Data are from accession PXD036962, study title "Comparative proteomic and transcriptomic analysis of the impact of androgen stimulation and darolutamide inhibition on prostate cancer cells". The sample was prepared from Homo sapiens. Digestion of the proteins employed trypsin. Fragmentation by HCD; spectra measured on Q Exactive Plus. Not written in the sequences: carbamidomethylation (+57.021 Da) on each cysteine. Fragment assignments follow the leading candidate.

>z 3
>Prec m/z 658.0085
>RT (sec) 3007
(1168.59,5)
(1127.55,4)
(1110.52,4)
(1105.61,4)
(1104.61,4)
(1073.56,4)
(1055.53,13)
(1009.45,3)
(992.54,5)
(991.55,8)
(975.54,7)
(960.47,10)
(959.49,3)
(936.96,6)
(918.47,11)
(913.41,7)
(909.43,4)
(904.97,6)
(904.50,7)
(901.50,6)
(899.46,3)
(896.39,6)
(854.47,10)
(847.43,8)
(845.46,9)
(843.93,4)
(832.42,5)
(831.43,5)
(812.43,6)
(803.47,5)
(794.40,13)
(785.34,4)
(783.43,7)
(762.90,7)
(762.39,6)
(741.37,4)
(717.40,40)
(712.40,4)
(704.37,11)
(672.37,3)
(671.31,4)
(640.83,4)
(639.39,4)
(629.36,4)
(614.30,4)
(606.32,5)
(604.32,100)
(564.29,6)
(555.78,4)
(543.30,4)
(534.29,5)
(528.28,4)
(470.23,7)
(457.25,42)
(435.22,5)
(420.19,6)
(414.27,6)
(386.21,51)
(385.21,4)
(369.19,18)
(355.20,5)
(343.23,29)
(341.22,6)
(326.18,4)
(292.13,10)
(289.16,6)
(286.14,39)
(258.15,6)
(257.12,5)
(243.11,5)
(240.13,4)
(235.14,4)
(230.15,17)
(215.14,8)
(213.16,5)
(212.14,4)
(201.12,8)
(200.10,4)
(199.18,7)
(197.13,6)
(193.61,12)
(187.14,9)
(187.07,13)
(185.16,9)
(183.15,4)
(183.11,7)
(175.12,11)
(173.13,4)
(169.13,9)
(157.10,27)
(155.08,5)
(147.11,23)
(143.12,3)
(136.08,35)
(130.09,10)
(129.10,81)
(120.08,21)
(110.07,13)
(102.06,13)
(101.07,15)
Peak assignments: 147.11 -> y1, 343.23 -> y3, 414.27 -> y4, 629.36 -> y6, 847.43 -> y8, 918.47 -> y9, 1055.53 -> y10, 794.40 -> y14++, 843.93 -> y15++, 157.10 -> b2, 286.14 -> b3, 385.21 -> b4, 130.09 -> y1-NH3, 712.40 -> y7-CH4SO, 854.47 -> y9-CH4SO, 1104.61 -> y11-CH4SO, 899.46 -> b8-H2O, 129.10 -> a2, 258.15 -> a3, 420.19 -> int(YQQ), 101.07 -> Imm-Q, 102.06 -> Imm-E, 110.07 -> Imm-H, 136.08 -> Imm-Y, 1105.61 -> y11-CH4SO isotope
Shortlist: {"VGEVYQQLHAAM(+15.99)SQAPVK": 0.40}
Measured neutral mass: 1971.004 Da